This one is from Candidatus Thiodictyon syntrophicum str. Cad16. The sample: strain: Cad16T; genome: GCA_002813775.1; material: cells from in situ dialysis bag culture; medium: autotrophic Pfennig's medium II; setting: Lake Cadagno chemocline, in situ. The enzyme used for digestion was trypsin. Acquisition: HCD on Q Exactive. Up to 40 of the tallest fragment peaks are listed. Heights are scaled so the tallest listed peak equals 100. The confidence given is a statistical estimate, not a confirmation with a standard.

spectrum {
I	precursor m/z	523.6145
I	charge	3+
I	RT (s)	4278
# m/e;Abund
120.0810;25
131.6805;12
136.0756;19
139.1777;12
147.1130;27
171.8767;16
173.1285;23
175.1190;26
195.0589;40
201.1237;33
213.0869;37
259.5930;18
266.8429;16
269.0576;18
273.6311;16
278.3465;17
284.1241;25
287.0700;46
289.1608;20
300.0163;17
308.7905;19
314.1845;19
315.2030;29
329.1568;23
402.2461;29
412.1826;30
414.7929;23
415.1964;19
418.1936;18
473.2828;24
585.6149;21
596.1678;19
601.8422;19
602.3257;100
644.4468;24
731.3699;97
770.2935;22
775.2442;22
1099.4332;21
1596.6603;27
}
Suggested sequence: VTIPDAQIEEALNR
ID confidence: confident
Modified residues: none | Chemical formula: C67H113N19O24 | Precursor mass error: +0.7 ppm | Cleavages seen: 7 of 13 | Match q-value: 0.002 | Neutral mass: 1567.822 Da
Peak labels:
  173.1285 a2
  175.1190 y1
  201.1237 b2
  284.1241 internal PDA
  289.1608 y2
  402.2461 y3
  412.1826 internal PDAQ
  473.2828 y4
  602.3257 y5
  731.3699 y6